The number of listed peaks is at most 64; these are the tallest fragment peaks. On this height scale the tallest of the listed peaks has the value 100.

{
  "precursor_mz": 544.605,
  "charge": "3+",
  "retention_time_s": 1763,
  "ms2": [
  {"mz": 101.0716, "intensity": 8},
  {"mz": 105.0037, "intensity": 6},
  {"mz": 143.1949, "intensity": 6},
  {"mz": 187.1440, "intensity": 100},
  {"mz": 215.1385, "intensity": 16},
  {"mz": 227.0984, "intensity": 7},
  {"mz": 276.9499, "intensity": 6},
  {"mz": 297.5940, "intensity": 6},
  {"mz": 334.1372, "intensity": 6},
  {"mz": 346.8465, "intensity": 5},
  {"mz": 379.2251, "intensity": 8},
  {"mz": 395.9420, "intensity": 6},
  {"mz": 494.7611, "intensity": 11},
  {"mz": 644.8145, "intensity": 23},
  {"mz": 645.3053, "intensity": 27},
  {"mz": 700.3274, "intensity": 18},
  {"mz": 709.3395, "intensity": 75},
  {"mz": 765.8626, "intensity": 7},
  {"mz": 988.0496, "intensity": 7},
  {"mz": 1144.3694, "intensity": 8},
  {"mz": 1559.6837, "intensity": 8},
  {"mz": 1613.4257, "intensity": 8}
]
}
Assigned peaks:
- 494.7611: y8++
- 644.8145: y11++
- 709.3395: y12++
- 215.1385: b2
- 700.3274: y12-H2O++
- 187.1440: a2
- 101.0716: Q immonium
Top hit: TIEGQDTDRTDRPK - 0.60
Measured neutral mass: 1630.793 Da

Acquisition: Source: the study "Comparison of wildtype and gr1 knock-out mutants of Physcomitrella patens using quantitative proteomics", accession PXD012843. Sample organism: Physcomitrium patens. Recorded for this sample: material: protonema; treatment: low light; mixed genotypes: wild type background (plastid roGFP2 sensor line) and gr1 knockout. Digest: trypsin. Measured on Q Exactive (HCD).